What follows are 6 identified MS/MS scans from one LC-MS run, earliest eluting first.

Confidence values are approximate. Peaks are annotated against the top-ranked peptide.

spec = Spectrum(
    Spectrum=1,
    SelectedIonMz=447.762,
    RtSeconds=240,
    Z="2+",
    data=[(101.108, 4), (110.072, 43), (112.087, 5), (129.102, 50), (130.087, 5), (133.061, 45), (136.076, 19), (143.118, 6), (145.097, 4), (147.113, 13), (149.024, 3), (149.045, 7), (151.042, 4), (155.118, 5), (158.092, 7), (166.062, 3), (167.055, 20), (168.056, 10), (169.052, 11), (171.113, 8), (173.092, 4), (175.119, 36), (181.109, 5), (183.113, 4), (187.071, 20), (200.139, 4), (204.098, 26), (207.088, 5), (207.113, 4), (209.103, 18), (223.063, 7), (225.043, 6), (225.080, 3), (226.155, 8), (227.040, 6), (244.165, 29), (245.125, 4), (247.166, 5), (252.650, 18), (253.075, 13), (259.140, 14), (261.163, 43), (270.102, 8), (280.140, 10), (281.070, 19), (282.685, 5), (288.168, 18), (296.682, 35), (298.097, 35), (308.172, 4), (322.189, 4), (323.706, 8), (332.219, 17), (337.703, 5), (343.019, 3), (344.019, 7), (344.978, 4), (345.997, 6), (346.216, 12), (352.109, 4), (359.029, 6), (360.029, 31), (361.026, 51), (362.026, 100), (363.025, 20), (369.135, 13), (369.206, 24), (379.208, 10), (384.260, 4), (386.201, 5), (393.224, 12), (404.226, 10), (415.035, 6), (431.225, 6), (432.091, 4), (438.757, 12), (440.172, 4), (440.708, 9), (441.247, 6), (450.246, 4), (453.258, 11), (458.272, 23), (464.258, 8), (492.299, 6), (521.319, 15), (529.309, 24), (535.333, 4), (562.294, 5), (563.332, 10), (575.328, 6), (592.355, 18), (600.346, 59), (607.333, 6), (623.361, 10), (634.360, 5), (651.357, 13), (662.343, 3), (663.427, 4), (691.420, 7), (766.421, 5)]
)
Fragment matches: 133.061 y1 | 204.098 y2 | 766.421 y8 | 200.139 b2 | 384.260 b4 | 521.319 b5 | 261.163 b5^2 | 592.355 b6 | 296.682 b6^2 | 691.420 b7 | 346.216 b7^2 | 187.071 y2-NH3 | 183.113 b2-NH3 | 252.650 b5-NH3^2 | 575.328 b6-NH3 | 288.168 b6-NH3^2 | 337.703 b7-NH3^2 | 101.108 a1 | 663.427 a7 | 438.757 p-H2O^2 | 280.140 int(AHA) | 308.172 int(HAV) | 322.189 int(IAH) | 379.208 int(AHAV) | 393.224 int(AIAH) | 110.072 immonium H
Matches: {"KAIAHAVAN": 0.99}
Mods: none; Theoretical neutral mass: 893.5083 Da; From protein: Tektin (CHLREDRAFT_24358, A8J8F6); Position in protein: 263-271

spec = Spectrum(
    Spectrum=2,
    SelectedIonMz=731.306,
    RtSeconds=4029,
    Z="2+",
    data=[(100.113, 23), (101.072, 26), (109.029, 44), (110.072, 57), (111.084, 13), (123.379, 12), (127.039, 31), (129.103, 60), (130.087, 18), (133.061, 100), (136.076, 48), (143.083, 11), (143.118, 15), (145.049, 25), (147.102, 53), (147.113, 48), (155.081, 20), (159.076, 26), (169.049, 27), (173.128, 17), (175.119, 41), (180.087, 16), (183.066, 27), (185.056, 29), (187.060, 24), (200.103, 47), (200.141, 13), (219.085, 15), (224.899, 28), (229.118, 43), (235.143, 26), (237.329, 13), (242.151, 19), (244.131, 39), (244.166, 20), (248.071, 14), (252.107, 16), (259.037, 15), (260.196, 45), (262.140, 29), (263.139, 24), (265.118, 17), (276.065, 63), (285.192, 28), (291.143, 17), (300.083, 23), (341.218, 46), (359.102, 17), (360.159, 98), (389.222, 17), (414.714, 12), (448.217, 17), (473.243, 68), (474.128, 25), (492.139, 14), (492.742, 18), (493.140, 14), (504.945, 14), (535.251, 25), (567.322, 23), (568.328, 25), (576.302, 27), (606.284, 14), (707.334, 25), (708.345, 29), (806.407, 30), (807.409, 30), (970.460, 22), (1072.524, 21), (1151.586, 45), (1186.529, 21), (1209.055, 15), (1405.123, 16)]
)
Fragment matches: 147.113 y1 | 262.140 y2 | 448.217 y3 | 535.251 y4 | 606.284 y5 | 707.334 y6 | 806.407 y7 | 276.065 b2 | 492.139 b4 | 129.103 y1-H2O | 130.087 y1-NH3 | 244.131 y2-H2O | 474.128 b4-H2O | 248.071 a2 | 136.076 immonium Y | 807.409 y7+i
Matches: {"DC(cam)DTYVTASWDK via the M+1 peak": 0.99}
Mods: carbamidomethylation on C2; Theoretical neutral mass: 1459.5926 Da; From protein: Uncharacterized protein (CHLRE_01g032150v5, A0A2K3E6T1); Position in protein: 690-701

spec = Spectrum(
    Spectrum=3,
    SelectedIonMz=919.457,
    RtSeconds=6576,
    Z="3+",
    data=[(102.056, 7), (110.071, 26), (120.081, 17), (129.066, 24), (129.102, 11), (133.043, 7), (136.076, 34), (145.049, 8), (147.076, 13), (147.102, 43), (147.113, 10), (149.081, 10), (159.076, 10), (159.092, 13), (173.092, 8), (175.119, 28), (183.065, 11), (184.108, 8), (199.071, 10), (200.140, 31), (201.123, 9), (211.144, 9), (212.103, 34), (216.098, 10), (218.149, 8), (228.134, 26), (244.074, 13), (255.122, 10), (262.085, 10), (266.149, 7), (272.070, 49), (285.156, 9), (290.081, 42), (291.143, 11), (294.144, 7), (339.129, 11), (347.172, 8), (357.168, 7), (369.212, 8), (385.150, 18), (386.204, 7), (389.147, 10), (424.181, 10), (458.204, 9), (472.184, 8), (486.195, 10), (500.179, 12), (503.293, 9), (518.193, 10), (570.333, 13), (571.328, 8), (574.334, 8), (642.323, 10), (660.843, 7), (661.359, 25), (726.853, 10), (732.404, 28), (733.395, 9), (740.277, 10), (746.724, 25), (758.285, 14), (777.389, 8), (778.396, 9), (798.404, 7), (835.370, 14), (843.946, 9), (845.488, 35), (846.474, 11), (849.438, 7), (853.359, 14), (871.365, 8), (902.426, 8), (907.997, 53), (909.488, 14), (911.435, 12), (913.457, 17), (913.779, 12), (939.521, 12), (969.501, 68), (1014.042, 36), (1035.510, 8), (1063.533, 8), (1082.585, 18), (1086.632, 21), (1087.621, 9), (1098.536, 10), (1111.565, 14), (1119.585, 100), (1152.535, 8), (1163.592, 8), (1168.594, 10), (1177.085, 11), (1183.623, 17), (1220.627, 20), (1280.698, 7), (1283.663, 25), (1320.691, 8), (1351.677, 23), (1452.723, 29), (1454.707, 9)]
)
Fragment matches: 175.119 y1 | 503.293 y5 | 574.334 y6 | 661.359 y7 | 732.404 y8 | 845.488 y9 | 1086.632 y11 | 843.946 y16^2 | 907.997 y17^2 | 1014.042 y19^2 | 1119.585 y21^2 | 1177.085 y22^2 | 290.081 b2 | 518.193 b4 | 835.370 b14^2 | 1168.594 y22-NH3^2 | 272.070 b2-H2O | 385.150 b3-H2O | 500.179 b4-H2O | 102.056 a1 | 262.085 a2 | 913.457 p-NH3^3 | 389.147 int(C(cam)LD) | 424.181 int(DPNP) | 133.043 immonium C(cam)
Matches: {"EC(cam)LDPNPDKRPTMDQILASAAVASR via the M+1 peak": 0.99}
Mods: carbamidomethylation on C2; Theoretical neutral mass: 2754.3429 Da; From protein: non-specific serine/threonine protein kinase (CHLRE_12g560350v5, A0A2K3D5H6); Position in protein: 245-269

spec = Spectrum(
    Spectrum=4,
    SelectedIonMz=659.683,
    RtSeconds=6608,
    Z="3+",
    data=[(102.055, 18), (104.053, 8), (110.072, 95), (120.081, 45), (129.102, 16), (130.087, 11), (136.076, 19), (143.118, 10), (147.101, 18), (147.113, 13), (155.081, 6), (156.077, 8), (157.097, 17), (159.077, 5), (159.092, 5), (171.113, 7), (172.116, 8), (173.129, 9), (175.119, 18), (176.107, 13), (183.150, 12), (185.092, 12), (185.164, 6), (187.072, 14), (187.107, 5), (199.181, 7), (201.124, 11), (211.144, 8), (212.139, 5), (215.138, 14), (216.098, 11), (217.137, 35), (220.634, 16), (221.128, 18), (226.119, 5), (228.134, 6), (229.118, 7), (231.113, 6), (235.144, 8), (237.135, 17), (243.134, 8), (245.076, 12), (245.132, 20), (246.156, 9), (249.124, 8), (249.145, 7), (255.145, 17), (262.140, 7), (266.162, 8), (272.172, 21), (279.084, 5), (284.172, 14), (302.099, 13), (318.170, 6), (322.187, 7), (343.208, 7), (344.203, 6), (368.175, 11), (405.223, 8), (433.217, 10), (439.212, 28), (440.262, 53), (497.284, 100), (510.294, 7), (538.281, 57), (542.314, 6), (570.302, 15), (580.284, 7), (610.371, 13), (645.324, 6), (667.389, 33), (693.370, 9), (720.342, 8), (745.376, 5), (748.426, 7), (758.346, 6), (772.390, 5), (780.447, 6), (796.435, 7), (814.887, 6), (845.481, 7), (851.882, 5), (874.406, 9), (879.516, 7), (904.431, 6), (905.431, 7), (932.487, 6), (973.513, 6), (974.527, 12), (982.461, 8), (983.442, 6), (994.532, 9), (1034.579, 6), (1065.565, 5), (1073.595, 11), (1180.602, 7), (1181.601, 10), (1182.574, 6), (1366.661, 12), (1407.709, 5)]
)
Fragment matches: 175.119 y1 | 272.172 y2 | 343.208 y3 | 440.262 y4 | 220.634 y4^2 | 497.284 y5 | 249.145 y5^2 | 610.371 y6 | 667.389 y7 | 796.435 y8 | 772.390 y15^2 | 249.124 b2 | 570.302 b5 | 780.447 b7 | 879.516 b8 | 994.532 b9 | 1065.565 b10 | 1180.602 b11 | 1366.661 b13 | 255.145 y2-NH3 | 231.113 b2-H2O | 344.203 b3-H2O | 221.128 a2 | 143.118 int(GL-CO) | 155.081 int(GP) | 159.077 int(DA-CO) | 171.113 int(GL) | 183.150 int(PL-CO) | 187.072 int(DA) | 211.144 int(PL) | 215.138 int(TL) | 226.119 int(GPA) | 228.134 int(GLG) | 245.076 int(DE) | 302.099 int(DAD) | 322.187 int(LAH) | 102.055 immonium E | 110.072 immonium H | 120.081 immonium F | 1181.601 b11+i
Matches: {"FTLAHPLVDADEGLGPAPR via the M+1 peak": 0.99}
Mods: none; Theoretical neutral mass: 1975.0163 Da; From protein: Uncharacterized protein (CHLRE_15g636600v5, A0A2K3CWI5); Position in protein: 2304-2322

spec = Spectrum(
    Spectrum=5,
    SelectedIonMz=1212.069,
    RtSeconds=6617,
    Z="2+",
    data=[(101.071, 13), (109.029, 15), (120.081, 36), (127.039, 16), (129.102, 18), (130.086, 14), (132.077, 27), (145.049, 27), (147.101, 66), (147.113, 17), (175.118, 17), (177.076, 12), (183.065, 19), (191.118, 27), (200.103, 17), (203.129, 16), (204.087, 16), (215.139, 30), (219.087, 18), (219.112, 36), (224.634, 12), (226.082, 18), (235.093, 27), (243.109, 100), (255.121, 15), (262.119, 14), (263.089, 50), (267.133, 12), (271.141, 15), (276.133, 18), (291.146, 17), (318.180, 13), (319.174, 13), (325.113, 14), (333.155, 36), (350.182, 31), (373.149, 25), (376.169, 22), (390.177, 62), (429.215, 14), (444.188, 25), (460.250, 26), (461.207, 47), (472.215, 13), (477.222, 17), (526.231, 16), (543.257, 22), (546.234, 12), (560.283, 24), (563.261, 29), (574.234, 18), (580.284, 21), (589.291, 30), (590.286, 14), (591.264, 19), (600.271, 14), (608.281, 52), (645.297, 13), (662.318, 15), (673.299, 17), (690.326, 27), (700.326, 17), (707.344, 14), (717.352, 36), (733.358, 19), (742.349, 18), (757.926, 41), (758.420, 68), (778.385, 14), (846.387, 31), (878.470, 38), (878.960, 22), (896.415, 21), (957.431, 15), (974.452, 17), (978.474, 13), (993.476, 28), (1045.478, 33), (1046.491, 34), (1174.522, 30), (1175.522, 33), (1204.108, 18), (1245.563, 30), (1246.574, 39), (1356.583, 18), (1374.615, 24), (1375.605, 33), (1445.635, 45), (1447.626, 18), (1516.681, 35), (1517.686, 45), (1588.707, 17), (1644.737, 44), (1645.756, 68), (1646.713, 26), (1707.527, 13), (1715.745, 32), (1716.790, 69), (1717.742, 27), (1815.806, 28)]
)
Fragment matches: 147.113 y1 | 460.250 y4 | 589.291 y5 | 717.352 y6 | 846.387 y7 | 974.452 y8 | 1045.478 y9 | 1174.522 y10 | 1245.563 y11 | 1374.615 y12 | 1445.635 y13 | 1516.681 y14 | 1644.737 y16 | 219.112 b2 | 333.155 b3 | 461.207 b4 | 608.281 b5 | 707.344 b6 | 778.385 b7 | 129.102 y1-H2O | 130.086 y1-NH3 | 700.326 y6-NH3 | 957.431 y8-NH3 | 1356.583 y12-H2O | 444.188 b4-NH3 | 591.264 b5-NH3 | 690.326 b6-NH3 | 1815.806 b18-H2O | 191.118 a2 | 580.284 a5 | 200.103 int(AGA) | 271.141 int(AGAA) | 318.180 int(FVA) | 390.177 int(FNQ) | 101.071 immonium Q | 120.081 immonium F | 1175.522 y10+i | 1246.574 y11+i | 1517.686 y14+i
Matches: {"AFNQFVAGAAAEAEAQEQENQAK via the M+1 peak": 0.99}
Mods: none; Theoretical neutral mass: 2421.1197 Da; From protein: Meiosis-specific nuclear structural protein 1 (CHLRE_17g737100v5, A0A2K3CRG7); Position in protein: 168-190

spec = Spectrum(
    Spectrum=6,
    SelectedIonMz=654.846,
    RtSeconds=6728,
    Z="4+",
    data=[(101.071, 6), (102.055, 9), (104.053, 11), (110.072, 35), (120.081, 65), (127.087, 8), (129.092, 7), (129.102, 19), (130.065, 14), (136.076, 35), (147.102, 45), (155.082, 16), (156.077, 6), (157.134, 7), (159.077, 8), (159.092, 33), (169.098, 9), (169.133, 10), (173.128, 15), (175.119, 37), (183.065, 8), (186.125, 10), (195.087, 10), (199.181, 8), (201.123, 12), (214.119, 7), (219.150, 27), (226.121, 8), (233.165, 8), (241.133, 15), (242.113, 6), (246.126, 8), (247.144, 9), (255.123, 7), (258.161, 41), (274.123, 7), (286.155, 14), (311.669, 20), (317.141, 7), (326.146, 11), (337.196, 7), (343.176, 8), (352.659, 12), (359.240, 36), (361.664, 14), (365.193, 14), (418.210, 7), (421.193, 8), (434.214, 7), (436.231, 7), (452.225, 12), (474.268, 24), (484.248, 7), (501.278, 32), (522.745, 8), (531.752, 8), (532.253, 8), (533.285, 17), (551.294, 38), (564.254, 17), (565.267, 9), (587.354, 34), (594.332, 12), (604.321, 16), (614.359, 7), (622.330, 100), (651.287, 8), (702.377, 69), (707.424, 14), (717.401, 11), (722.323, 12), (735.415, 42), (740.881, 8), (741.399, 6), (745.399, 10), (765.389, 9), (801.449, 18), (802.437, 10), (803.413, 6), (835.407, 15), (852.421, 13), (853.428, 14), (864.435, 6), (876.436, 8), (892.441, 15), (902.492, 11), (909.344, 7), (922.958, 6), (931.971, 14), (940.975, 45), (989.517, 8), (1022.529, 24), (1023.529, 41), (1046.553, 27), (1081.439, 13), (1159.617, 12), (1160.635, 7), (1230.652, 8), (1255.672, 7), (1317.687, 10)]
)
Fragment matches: 175.119 y1 | 359.240 y3 | 474.268 y4 | 587.354 y5 | 702.377 y6 | 801.449 y7 | 902.492 y8 | 989.517 y9 | 1046.553 y10 | 1159.617 y11 | 1230.652 y12 | 1317.687 y13 | 892.441 y19^2 | 940.975 y20^2 | 195.087 b2 | 365.193 b4 | 452.225 b5 | 551.294 b6 | 622.330 b7 | 311.669 b7^2 | 735.415 b8 | 343.176 y6-NH3^2 | 931.971 y20-H2O^2 | 434.214 b5-H2O | 533.285 b6-H2O | 604.321 b7-H2O | 717.401 b8-H2O | 337.196 a4 | 594.332 a7 | 127.087 int(PG-CO) | 155.082 int(PG) | 159.077 int(SA) | 173.128 int(LS-CO) | 201.123 int(LS) | 242.113 int(PGS) | 110.072 immonium H
Matches: {"HGGLSVALPGSGAGHSALGSTVDLDALR via the M+1 peak": 0.99}
Mods: none; Theoretical neutral mass: 2614.3463 Da; From protein: Kinesin motor domain-containing protein (CHLRE_12g546100v5, A0A2K3D6I6); Position in protein: 877-904

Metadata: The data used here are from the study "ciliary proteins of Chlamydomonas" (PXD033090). The sample under study is from Chlamydomonas reinhardtii. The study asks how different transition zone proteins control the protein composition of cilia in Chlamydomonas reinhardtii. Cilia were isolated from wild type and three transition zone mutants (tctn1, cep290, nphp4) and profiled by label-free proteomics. Recorded for this sample: strain: 21gr (CC-1690, mt+); genotype: wild type; material: cilia. The proteins had been digested by trypsin. Instrument: Q Exactive HF (fragmentation by HCD).